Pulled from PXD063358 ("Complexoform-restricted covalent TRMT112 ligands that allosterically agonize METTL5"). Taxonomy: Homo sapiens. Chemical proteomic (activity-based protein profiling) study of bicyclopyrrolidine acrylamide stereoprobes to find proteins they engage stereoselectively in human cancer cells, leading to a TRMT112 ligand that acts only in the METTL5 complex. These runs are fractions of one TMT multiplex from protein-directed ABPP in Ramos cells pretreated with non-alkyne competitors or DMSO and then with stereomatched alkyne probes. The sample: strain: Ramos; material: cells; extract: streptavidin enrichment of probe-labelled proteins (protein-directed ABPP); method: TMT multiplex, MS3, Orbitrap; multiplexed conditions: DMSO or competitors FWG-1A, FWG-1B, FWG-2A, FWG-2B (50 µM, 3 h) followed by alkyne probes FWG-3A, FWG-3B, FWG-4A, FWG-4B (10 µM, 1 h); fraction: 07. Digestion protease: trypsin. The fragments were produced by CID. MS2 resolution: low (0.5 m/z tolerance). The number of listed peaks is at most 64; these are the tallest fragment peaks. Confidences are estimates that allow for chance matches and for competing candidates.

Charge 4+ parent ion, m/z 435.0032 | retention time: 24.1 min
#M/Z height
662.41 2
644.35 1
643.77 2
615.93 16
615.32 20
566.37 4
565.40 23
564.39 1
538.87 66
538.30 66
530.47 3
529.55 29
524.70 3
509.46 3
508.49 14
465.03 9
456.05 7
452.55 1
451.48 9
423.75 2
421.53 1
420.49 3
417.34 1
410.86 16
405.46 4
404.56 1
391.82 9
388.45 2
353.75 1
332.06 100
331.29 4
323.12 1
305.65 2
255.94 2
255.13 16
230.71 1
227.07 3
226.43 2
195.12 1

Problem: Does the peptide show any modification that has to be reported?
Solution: Yes. To report: a TMTpro tag on K2 and a TMTpro tag on K11.

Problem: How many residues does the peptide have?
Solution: The peptide is 11 residues long.

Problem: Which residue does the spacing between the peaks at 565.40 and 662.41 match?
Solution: A difference of 97.01 is observed; it matches proline (P), residue mass 97.05.

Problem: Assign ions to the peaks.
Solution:
mz,ion
226.43,y1^2
255.13,y2^2
332.06,y4^2
391.82,b8^3
405.46,y5^2
410.86,b9^3
451.48,y1
452.55,y1 iso1
465.03,b6^2
508.49,y2
509.46,y2 iso1
529.55,b7-H2O^2
538.30,b7^2
565.40,y3
566.37,y3 iso1
615.32,b9^2
662.41,y4

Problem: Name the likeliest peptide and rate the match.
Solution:
1. HK[+304.2071]GDVSFPGGK[+304.2071] | near certain